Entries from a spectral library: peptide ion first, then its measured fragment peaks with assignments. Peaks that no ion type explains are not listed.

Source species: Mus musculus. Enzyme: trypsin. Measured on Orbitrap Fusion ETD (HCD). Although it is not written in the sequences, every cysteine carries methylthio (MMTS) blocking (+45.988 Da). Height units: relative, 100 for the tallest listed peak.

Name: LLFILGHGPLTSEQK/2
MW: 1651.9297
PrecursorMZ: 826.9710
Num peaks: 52
120.081 23 immonium F
129.102 13 y1-H2O
130.086 7 y1-NH3
147.113 13 y1
195.087 5 GH internal
199.180 40 a2
227.175 77 b2
233.165 20 LF-CO internal
257.161 12 y2-H2O
258.145 21 y2-NH3
261.160 19 LF internal
275.172 15 y2
374.244 96 b3
386.203 7 y3-H2O
404.214 5 y3
431.266 7 FILG internal
459.334 19 a4
487.328 27 b4
491.247 18 y4
498.760 10 y9(2+)
527.271 8 y10(2+)
583.812 14 y11(2+)
592.294 18 y5
640.354 13 y12(2+)
705.378 6 y6
713.889 24 y13(2+)
766.497 12 a7
770.431 7 y14(2+)
794.493 16 b7
802.430 32 y7
817.968 8 precursor-H2O(2+)
818.466 9 precursor-NH3(2+)
841.443 7 y8-H2O
842.432 7 y8-NH3
851.514 13 b8
859.452 89 y8
978.502 5 y9-H2O
996.510 45 y9
1035.521 8 y10-H2O
1036.514 8 y10-NH3
1053.532 100 y10
1061.650 9 b10
1144.687 8 b11-H2O
1148.605 6 y11-H2O
1149.601 7 y11-H2O+i
1166.615 64 y11
1279.700 18 y12
1360.761 6 b13-H2O
1378.771 14 b13
1426.768 14 y13
1506.831 6 b14
1507.831 7 b14+i
Match confidence: 99%

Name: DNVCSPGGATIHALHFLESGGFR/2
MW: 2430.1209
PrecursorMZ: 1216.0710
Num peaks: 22
120.081 10 immonium F
175.119 19 y1
230.077 29 b2
251.151 11 IH internal
283.140 10 PGGA internal
329.146 26 b3
523.264 20 y5
652.310 14 y6
765.394 26 y7
912.461 33 y8
933.986 100 y18(2+)
977.509 23 y19(2+)
1049.520 59 y9
1052.004 27 y20(2+)
1158.557 27 y22(2+)
1162.595 43 y10
1207.560 50 precursor-NH3(2+)
1233.643 47 y11
1269.545 20 b13
1370.699 62 y12
1382.623 20 b14
1866.965 21 y18
Match confidence: 99%

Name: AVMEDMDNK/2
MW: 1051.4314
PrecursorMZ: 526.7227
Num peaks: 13
129.102 62 y1-H2O
130.086 25 y1-NH3
143.118 100 a2
147.113 46 y1
171.113 34 b2
244.130 11 y2-NH3
261.157 42 y2
376.119 21 MED internal
376.185 15 y3
507.229 27 y4
622.256 27 y5
751.301 35 y6
882.346 75 y7
Match confidence: 99%

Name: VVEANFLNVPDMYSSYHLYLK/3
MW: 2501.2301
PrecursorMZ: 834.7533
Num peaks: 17
120.081 27 immonium F
136.075 32 immonium Y
171.149 71 a2
199.144 48 b2
297.118 15 EAN-H2O internal
315.130 14 EAN internal
328.187 16 b3
375.202 21 NFL internal
423.262 13 y3
673.405 14 y5
758.863 42 y12(2+)
759.366 44 y12(2+)+i
923.496 13 y7
1010.526 33 y8
1173.594 19 y9
1304.636 13 y10
1516.717 100 y12
Match confidence: 99%

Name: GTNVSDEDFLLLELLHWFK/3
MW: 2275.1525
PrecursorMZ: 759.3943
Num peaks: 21
120.080 96 immonium F
129.102 33 y1-H2O
131.081 25 a2
141.066 29 b2-H2O
147.113 33 y1
159.077 31 b2
159.091 18 immonium W
255.109 45 b3-H2O
273.120 45 b3
294.182 30 y2
376.189 23 DFL internal
447.138 29 SDED internal
480.261 46 y3
617.320 54 y4
730.407 48 y5
843.492 47 y6
972.540 58 y7
1085.612 100 y8
1198.704 67 y9
1311.783 19 y10
1312.777 21 y10+i
Match confidence: 99%

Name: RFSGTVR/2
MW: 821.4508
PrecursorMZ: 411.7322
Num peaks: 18
120.080 29 immonium F
157.108 15 y1-H2O
158.092 26 y1-NH3
175.119 100 y1
257.161 10 y2-NH3
287.152 7 b2-NH3
402.727 10 precursor-H2O(2+)
403.221 47 precursor-NH3(2+)
432.258 11 y4
448.231 13 b4
519.289 40 y5
521.284 23 a5
531.267 17 b5-H2O
532.256 21 b5-NH3
549.279 50 b5
620.353 48 a6
648.350 19 b6
666.359 54 y6
Match confidence: 99%